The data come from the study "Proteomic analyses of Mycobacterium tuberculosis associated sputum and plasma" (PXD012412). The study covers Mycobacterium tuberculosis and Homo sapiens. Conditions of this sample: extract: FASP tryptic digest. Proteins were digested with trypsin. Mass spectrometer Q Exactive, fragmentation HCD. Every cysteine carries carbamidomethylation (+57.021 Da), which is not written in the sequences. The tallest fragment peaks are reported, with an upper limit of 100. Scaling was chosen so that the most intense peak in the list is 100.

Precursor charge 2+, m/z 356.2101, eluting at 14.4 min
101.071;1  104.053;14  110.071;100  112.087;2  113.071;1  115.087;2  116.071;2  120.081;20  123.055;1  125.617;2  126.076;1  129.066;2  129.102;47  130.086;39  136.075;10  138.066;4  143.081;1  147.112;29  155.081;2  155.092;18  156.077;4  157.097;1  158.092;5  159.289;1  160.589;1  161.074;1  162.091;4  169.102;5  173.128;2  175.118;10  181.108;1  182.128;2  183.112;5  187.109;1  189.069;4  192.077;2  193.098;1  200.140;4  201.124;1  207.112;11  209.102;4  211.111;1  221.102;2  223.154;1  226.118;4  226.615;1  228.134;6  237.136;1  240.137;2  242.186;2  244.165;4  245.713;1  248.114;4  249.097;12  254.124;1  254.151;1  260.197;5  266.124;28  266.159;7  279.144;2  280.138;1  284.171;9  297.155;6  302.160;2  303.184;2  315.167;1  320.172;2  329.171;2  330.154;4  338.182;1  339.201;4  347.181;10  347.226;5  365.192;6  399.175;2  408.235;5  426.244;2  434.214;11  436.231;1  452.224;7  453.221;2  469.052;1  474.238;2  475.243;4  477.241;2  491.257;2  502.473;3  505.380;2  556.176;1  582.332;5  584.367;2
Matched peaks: 147.112 [y1+ +K] | 260.197 [y2+ +L] | 347.226 [y3+ +S] | 266.124 [b3+ +GHA] | 365.192 [b4+ +V] | 452.224 [b5+ +S] | 226.615 [b5++] | 129.102 [y1-H2O+] | 130.086 [y1-NH3+] | 242.186 [y2-H2O+] | 248.114 [b3-H2O+] | 347.181 [b4-H2O+] | 434.214 [b5-H2O+] | 173.128 [int SL-CO] | 181.108 [int HA-CO] | 183.112 [int SL-H2O] | 187.109 [int VS] | 201.124 [int SL] | 209.102 [int HA] | 110.071 [immonium H]
Proposed peptide: GHAVSLK 0.75